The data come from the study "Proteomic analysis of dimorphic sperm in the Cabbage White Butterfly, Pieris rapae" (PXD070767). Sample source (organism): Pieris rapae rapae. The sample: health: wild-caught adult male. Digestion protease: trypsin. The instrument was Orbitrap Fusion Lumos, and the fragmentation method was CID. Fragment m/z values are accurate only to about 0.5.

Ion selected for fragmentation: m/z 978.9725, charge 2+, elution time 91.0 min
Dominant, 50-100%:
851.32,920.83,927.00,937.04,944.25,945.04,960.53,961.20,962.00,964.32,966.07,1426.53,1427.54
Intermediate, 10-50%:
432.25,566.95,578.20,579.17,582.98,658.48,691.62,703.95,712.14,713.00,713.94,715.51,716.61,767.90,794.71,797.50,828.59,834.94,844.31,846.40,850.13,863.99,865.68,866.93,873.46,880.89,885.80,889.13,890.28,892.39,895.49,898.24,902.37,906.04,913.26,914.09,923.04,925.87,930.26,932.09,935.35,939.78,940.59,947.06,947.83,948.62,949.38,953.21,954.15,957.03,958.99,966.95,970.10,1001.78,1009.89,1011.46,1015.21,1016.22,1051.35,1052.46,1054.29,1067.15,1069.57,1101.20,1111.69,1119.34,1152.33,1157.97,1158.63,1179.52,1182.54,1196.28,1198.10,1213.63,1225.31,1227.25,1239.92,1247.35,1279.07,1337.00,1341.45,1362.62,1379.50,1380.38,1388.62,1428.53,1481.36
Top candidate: (cam)-FGVAVSNNFIC(cam)LSQMGR, speculative
Neutral mass: 1955.930 Da
Fragment matches: 851.32 y7, 1426.53 y12, 964.32 y8, 1427.54 y12 isotope, 432.25 b4, 1225.31 y10, 578.20 y5, 1379.50 b12, 970.10 precursor-H2O++, 846.40 b8, 1362.62 b12-NH3